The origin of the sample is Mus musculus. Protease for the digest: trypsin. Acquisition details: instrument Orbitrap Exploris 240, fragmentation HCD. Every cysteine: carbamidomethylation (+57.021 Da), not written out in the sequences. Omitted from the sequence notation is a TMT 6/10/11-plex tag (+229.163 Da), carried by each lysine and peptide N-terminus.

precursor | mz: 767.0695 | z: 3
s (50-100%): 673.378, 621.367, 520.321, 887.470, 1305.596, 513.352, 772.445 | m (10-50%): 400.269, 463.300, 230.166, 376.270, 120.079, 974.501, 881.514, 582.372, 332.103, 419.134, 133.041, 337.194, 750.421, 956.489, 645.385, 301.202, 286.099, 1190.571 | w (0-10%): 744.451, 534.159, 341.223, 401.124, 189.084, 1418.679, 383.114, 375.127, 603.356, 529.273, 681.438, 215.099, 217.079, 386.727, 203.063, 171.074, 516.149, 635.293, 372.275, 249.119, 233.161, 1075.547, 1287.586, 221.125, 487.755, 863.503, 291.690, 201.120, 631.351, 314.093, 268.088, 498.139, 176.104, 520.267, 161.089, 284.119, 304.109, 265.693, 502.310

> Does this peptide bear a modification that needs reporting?
No, none to report.

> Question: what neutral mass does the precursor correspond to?
Mass (neutral) 2298.187 Da, computed as (m/z − 1.00728) × 3.

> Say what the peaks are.
imm. F	120.08
imm. C(cam)	133.04
internal-ST-CO	161.09
internal-ST-H2O	171.07
internal-ST	189.08
internal-DS	203.06
internal-VD	215.10
internal-TD	217.08
internal-FT-CO	221.13
cleaved tag	230.17
internal-FT	249.12
internal-DST-H2O	286.10
b1	301.20
internal-DST	304.11
internal-TDD-H2O	314.09
internal-TDD	332.10
a2	372.28
internal-CVD	375.13
y1	376.27
b2	400.27
internal-DSTD	419.13
y2	463.30
y3-H2O	502.31
b3	513.35
y3	520.32
y4-H2O	603.36
y4	621.37
a4	645.39
b4	673.38
a5	744.45
y5-H2O	750.42
b5	772.45
y6-H2O	863.50
y6	881.51
b6	887.47
b7-H2O	956.49
b7	974.50
b8	1075.55
b9	1190.57
b10-H2O	1287.59
b10	1305.60
b11	1418.68

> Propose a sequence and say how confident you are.
AVLCVDSTDDLLFTGSK
Assignment confidence: 99%

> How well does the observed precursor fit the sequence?
From the calculated m/z, 767.0800, an error of -13.7 ppm follows.

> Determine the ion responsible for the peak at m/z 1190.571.
Identity of m/z 1190.571: b9 - the first 9 residues (AVLCVDSTD), charge 1+.

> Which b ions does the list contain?
b1, b2, b3, b4, b5, b6, b7, b8, b9, b10 and b11.